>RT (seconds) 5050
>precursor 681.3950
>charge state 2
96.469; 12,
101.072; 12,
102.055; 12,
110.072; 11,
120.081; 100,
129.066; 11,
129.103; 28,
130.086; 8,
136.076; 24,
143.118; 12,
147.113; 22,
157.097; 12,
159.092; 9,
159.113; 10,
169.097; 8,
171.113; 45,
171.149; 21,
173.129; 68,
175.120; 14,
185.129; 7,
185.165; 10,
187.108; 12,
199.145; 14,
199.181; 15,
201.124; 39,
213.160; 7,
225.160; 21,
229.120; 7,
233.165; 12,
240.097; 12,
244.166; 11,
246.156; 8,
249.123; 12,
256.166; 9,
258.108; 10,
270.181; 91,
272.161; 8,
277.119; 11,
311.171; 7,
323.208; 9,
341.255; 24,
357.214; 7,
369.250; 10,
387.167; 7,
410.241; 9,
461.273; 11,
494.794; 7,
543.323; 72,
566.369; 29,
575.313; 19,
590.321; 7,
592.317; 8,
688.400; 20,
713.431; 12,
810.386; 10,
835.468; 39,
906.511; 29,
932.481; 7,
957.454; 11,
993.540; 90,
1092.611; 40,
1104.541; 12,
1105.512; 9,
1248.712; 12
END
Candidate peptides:
* IGVVSAFINSNLK, probability 0.99
PTMs: none
Monoisotopic mass: 1360.7715 Da
Share of listed intensity explained: 54%
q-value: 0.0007
Marked peaks:
147.113: y1
461.273: y4
575.313: y5
688.400: y6
835.468: y7
906.511: y8
993.540: y9
1092.611: y10
171.113: b2
270.181: b3
369.250: b4
129.103: y1-18
130.086: y1-17
357.214: y3-17
143.118: a2
341.255: a4
157.097: internal-GV
159.113: internal-VS-28
169.097: internal-VS-18
171.149: internal-VV-28
187.108: internal-VS
199.145: internal-VV
256.166: internal-GVV
120.081: Imm-F

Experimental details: Species in the dataset: Caenorhabditis briggsae and Pristionchus pacificus. Sample conditions: material: whole animals (gravid adults); genotype: wild type; treatment: IgG control (rabbit IgG); time: adult; extract: immunoprecipitation. Digestion enzyme: trypsin. Fragmentation by HCD; spectra measured on Q Exactive Plus.